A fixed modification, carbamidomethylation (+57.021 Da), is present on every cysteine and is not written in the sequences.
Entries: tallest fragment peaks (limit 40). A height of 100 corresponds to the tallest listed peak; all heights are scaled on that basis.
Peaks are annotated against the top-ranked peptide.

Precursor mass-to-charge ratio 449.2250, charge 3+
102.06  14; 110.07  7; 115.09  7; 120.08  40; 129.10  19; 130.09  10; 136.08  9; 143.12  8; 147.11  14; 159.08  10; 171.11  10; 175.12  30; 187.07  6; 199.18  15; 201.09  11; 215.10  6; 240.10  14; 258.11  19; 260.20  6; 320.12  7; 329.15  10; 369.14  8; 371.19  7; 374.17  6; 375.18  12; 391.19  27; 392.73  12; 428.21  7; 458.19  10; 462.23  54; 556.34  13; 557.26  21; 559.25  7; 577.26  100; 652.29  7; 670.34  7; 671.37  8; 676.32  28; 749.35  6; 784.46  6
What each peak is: 175.12 y(1) | 391.19 y(3) | 462.23 y(4) | 577.26 y(5) | 676.32 y(6) | 171.11 b(2) | 428.21 b(4) | 557.26 b(5) | 670.34 b(6) | 374.17 y(3)-NH3 | 559.25 y(5)-H2O | 143.12 a(2) | 159.08 AS internal | 187.07 DA internal | 201.09 AE internal | 215.10 VD internal | 240.10 EQ-H2O internal | 258.11 EQ internal | 329.15 AEQ internal | 371.19 QEL internal | 458.19 AEQE internal | 102.06 imm E
Candidate: VAEQELVDASER
Confidence: confident
Modifications: none
Theoretical neutral mass: 1344.6521 Da
Mass error: +0.8 ppm
Share of listed intensity explained: 67%
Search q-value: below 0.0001
Measured neutral mass: 1344.653 Da

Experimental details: The sample was taken from Danio rerio. Conditions of this sample: material: whole brain homogenate. Protein digestion was performed with trypsin. Recorded on Q Exactive.